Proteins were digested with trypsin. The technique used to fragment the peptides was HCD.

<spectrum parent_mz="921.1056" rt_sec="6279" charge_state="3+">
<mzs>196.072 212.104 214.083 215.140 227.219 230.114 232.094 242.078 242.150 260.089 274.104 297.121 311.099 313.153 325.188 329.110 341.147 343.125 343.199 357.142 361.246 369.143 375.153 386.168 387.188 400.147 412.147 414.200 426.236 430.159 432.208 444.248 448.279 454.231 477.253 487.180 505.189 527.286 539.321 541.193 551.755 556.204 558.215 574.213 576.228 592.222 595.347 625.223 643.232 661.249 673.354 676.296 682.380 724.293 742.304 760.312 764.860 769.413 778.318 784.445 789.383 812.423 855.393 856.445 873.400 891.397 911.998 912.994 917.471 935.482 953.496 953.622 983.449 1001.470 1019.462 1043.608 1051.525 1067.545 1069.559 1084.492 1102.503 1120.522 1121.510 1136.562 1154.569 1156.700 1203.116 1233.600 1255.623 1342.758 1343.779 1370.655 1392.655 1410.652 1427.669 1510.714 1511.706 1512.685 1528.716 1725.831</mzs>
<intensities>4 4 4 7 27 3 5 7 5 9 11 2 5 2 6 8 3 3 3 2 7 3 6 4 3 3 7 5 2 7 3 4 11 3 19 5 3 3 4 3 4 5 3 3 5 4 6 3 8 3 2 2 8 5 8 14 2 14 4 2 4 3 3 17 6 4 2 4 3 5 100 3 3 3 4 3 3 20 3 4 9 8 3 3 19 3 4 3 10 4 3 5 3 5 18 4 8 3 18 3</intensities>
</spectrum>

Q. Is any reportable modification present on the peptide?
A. Nope.

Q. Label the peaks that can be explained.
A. 361.246 (y3 +TLK) | 448.279 (y4 +S) | 595.347 (y5 +F) | 682.380 (y6 +S) | 769.413 (y7 +S) | 856.445 (y8 +S) | 953.496 (y9 +P) | 477.253 (y9(2+)) | 1067.545 (y10 +N) | 1154.569 (y11 +S) | 1255.623 (y12 +T) | 1370.655 (y13 +D) | 1427.669 (y14 +G) | 1528.716 (y15 +T) | 764.860 (y15(2+)) | 260.089 (b3 +DGS) | 505.189 (b6 +STG) | 592.222 (b7 +S) | 778.318 (b9 +SV) | 891.397 (b10 +L) | 1019.462 (b11 +Q) | 1120.522 (b12 +T) | 1233.600 (b13 +L) | 935.482 (y9-H2O) | 1136.562 (y11-H2O) | 1410.652 (y14-NH3) | 1510.714 (y15-H2O) | 1511.706 (y15-NH3) | 1725.831 (y17-NH3) | 242.078 (b3-H2O) | 329.110 (b4-H2O) | 430.159 (b5-H2O) | 487.180 (b6-H2O) | 574.213 (b7-H2O) | 661.249 (b8-H2O) | 760.312 (b9-H2O) | 873.400 (b10-H2O) | 1102.503 (b12-H2O) | 232.094 (a3) | 212.104 (internal NP) | 215.140 (internal TL) | 230.114 (internal QT) | 242.150 (internal LQ) | 274.104 (internal TGD) | 325.188 (internal LQT-H2O) | 343.199 (internal LQT) | 375.153 (internal TGDT) | 386.168 (internal SNPS) | 387.188 (internal LTGD) | 444.248 (internal QTLT)

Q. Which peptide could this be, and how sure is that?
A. DGSSTGSSVLQTLTGDTSNPSSSFSTLK - 99%

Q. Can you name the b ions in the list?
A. b3, b6, b7, b9, b10, b11, b12 and b13.

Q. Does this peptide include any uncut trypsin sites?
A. The peptide contains none.

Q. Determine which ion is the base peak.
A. mz=953.496; ion=y9; description=the last 9 residues (PSSSFSTLK), charge 1+

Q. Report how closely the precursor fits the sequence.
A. +0.4 ppm, based on a calculated m/z of 921.1052.